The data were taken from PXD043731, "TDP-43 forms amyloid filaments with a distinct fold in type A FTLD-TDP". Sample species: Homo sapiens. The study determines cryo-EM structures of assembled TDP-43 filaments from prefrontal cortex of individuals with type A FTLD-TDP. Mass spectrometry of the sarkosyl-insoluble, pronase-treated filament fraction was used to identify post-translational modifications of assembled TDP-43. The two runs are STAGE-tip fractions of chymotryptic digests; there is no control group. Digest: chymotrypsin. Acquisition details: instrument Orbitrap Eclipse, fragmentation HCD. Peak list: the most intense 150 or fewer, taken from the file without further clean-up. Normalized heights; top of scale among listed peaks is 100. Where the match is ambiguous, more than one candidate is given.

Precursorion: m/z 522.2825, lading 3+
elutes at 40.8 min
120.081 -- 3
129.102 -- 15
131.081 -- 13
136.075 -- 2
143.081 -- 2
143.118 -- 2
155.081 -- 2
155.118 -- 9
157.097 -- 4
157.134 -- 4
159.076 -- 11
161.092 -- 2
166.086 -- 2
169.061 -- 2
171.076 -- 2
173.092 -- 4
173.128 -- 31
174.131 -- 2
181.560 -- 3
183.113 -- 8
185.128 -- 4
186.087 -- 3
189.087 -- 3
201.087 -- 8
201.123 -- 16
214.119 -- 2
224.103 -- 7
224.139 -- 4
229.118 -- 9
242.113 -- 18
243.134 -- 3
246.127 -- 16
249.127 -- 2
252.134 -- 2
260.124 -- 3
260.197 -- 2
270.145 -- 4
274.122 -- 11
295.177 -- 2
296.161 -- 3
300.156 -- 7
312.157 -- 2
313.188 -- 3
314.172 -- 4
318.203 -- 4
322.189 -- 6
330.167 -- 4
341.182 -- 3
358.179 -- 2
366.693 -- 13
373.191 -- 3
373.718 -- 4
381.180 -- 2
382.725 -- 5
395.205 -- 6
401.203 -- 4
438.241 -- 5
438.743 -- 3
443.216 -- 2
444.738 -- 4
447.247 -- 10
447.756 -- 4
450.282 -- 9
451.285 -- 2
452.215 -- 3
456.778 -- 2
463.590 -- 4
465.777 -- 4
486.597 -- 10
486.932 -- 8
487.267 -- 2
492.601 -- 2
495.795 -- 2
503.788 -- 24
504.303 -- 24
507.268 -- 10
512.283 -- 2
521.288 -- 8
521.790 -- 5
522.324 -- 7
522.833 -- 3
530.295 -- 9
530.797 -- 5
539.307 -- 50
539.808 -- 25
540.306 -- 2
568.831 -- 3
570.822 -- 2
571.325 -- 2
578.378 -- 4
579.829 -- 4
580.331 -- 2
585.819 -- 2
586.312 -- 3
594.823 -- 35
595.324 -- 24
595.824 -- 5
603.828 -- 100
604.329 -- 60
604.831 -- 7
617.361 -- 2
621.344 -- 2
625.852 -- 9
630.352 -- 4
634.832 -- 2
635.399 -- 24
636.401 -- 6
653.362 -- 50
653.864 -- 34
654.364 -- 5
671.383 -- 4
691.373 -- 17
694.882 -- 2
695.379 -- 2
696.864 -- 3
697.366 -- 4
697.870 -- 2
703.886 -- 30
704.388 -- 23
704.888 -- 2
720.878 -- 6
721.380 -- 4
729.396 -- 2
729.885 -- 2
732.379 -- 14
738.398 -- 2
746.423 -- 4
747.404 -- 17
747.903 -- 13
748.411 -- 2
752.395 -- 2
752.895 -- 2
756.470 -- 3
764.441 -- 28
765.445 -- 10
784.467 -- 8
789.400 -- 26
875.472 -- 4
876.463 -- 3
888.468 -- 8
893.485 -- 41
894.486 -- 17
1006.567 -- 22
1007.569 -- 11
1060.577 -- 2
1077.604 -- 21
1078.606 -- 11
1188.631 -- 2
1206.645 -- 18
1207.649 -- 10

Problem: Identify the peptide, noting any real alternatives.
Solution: ASTVEALEEGKKRF
Reliability: confident, 99%

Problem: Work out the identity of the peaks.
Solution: 166.09 [y1], 322.19 [y2], 450.28 [y3], 578.38 [y4], 635.40 [y5], 318.20 [y5²⁺], 764.44 [y6], 382.73 [y6²⁺], 893.49 [y7], 447.25 [y7²⁺], 1006.57 [y8], 503.79 [y8²⁺], 1077.60 [y9], 539.31 [y9²⁺], 1206.65 [y10], 603.83 [y10²⁺], 653.36 [y11²⁺], 703.89 [y12²⁺], 747.40 [y13²⁺], 159.08 [b2], 260.12 [b3], 373.72 [y6-H2O²⁺], 875.47 [y7-H2O], 876.46 [y7-NH3], 438.24 [y7-H2O²⁺], 1060.58 [y9-NH3], 1188.63 [y10-H2O], 594.82 [y10-H2O²⁺], 694.88 [y12-H2O²⁺], 695.38 [y12-NH3²⁺], 738.40 [y13-H2O²⁺], 242.11 [b3-H2O], 341.18 [b4-H2O], 691.37 [b13-H2O²⁺], 131.08 [a2], 157.13 [AL-CO internal], 161.09 [ST-CO internal], 171.08 [ST-H2O internal], 173.09 [EA-CO internal], 173.13 [TV-CO internal], 183.11 [TV-H2O internal], 185.13 [AL internal], 189.09 [ST internal], 201.09 [EA internal], 201.12 [TV internal], 229.12 [VE internal], 243.13 [LE internal], 296.16 [EAL-H2O internal], 300.16 [VEA internal], 312.16 [TVE-H2O internal], 314.17 [EAL internal], 330.17 [TVE internal], 401.20 [TVEA internal], 443.22 [EALE internal], 120.08 [imm(F)], 174.13 [TV-CO internal iso1], 438.74 [y7-H2O²⁺ iso1], 451.29 [y3 iso1], 539.81 [y9²⁺ iso1], 540.31 [y9²⁺ iso2], 595.32 [y10-H2O²⁺ iso1], 595.82 [y10-H2O²⁺ iso2], 604.33 [y10²⁺ iso1], 604.83 [y10²⁺ iso2], 636.40 [y5 iso1], 653.86 [y11²⁺ iso1], 654.36 [y11²⁺ iso2], 704.39 [y12²⁺ iso1], 704.89 [y12²⁺ iso2], 747.90 [y13²⁺ iso1], 748.41 [y13²⁺ iso2], 765.45 [y6 iso1], 894.49 [y7 iso1], 1007.57 [y8 iso1], 1078.61 [y9 iso1], 1207.65 [y10 iso1]

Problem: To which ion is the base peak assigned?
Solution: m/z 603.828 is y10²⁺: the last 10 residues (EALEEGKKRF), charge 2+.